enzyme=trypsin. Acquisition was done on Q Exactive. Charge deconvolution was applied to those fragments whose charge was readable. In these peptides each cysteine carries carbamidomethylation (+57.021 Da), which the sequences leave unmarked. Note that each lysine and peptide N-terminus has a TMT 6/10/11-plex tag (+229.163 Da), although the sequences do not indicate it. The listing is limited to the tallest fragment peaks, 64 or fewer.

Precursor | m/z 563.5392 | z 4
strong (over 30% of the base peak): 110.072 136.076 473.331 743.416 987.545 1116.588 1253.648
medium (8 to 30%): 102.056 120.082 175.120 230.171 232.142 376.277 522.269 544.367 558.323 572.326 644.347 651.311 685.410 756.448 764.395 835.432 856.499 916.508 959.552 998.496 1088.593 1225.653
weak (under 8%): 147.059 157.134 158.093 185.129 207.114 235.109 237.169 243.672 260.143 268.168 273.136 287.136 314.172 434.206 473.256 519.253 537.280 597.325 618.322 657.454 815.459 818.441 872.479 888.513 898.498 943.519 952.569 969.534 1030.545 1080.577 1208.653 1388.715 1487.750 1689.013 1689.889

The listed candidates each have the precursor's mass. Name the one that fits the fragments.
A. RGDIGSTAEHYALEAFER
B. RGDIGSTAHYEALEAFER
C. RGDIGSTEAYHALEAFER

A: RGDIGSTAEHYALEAFER. b and y ions with a match: 13 for A, 11 for B and 10 for C.

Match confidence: high
Labelled peaks: {"102.056": "imm. E", "110.072": "imm. H", "120.082": "imm. F", "136.076": "imm. Y", "157.134": "internal-AL-28", "158.093": "y_1-17", "175.120": "y_1", "185.129": "internal-AL", "207.114": "internal-YA-28", "230.171": "whole tag", "235.109": "internal-YA", "287.136": "y_2-17", "314.172": "internal-ALE", "434.206": "y_3-17", "522.269": "y_4", "558.323": "b_3", "618.322": "b_10-18(2+)", "651.311": "y_5", "764.395": "y_6", "815.459": "b_6", "835.432": "y_7", "888.513": "a_7", "898.498": "b_7-18", "916.508": "b_7", "959.552": "a_8", "969.534": "b_8-18", "987.545": "b_8", "998.496": "y_8", "1088.593": "a_9", "1116.588": "b_9", "1225.653": "a_10", "1253.648": "b_10", "1487.750": "b_12"}